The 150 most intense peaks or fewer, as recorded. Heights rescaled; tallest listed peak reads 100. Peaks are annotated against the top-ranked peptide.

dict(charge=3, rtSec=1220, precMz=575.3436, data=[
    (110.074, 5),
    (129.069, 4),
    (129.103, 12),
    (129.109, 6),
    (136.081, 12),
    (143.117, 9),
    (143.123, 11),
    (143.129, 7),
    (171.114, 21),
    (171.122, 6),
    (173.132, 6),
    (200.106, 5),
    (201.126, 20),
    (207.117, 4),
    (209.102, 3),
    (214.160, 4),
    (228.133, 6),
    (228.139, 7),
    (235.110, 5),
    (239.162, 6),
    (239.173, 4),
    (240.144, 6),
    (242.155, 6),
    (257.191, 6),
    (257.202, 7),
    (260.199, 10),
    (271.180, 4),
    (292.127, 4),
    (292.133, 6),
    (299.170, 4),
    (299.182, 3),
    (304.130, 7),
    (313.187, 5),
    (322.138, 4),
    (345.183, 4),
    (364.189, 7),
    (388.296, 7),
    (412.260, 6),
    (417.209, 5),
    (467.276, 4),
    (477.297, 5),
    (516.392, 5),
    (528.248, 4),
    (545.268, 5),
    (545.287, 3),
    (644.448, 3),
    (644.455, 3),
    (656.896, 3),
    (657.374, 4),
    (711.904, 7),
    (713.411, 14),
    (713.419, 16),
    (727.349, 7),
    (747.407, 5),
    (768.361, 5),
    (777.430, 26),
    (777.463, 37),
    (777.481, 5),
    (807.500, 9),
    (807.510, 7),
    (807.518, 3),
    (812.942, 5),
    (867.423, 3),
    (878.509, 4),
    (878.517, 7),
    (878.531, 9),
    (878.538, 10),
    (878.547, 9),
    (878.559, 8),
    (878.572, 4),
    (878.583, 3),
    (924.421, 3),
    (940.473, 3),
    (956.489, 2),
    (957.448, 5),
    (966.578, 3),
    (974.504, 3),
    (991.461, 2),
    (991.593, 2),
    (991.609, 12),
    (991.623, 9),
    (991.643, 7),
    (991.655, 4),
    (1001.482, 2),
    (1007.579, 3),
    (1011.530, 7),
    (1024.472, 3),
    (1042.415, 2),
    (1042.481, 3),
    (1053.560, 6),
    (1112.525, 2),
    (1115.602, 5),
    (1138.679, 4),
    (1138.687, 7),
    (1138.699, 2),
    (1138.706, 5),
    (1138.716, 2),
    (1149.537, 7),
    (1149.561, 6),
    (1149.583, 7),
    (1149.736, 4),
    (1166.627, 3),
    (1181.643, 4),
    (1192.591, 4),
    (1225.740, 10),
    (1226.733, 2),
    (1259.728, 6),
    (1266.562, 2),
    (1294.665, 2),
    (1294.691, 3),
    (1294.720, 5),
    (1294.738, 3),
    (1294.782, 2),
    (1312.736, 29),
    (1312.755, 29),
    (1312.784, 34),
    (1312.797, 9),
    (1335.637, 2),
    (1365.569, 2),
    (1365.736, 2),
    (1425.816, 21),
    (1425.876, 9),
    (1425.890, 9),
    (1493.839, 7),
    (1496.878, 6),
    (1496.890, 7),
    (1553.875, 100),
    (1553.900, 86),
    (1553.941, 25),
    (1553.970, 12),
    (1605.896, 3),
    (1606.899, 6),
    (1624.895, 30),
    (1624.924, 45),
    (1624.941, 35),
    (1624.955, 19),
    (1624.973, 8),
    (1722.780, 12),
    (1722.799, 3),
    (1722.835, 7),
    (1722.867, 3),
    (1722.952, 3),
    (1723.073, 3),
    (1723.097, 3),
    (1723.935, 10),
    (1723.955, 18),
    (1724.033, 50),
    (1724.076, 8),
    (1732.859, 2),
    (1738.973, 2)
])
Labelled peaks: 1553.900 is y14 | 777.463 is y14++ | 1624.941 is y15 | 1312.755 is y11 | 171.114 is b2 | 713.419 is y12++ | 260.199 is y2 | 1225.740 is y10 | 143.117 is a2 | 1425.876 is y12 | 991.623 is y8 | 878.547 is y7 | 807.510 is y6 | 304.130 is internal SSF-H2O | 388.296 is y3 | 228.133 is b3 | 1496.878 is y13 | 412.260 is b5 | 313.187 is internal AGAI | 1138.706 is y9 | 516.392 is y4 | 299.170 is b4 | 322.138 is internal SSF | 656.896 is y11++ | 644.448 is y5 | 1294.738 is y11-H2O | 1226.733 is y10 isotope
Rank 1: VAGAISSFIAYQKKKL (prob. 99%)
Calculated mass: 1723.0032 Da | Precursor error: +3.3 ppm | Intensity explained: 26% | Cleavages seen: 14 of 15 | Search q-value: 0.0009 | Source protein: CD99 antigen (CD99, P14209) | Protein positions: 138-153

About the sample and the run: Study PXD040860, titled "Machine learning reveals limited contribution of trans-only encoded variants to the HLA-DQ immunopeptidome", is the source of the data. Origin (species): Homo sapiens. Recorded for this sample: run type: fraction series; strain: IHW09084; material: HLA-homozygous B lymphoblastoid cells; medium: RPMI with 15% fetal bovine serum and sodium pyruvate; extract: HLA-DQ-bound peptides (SPVL3 antibody affinity eluate); fraction: RP-HPLC fraction 23. No protease was used to prepare these peptides. Note that the instrument was TripleTOF 5600.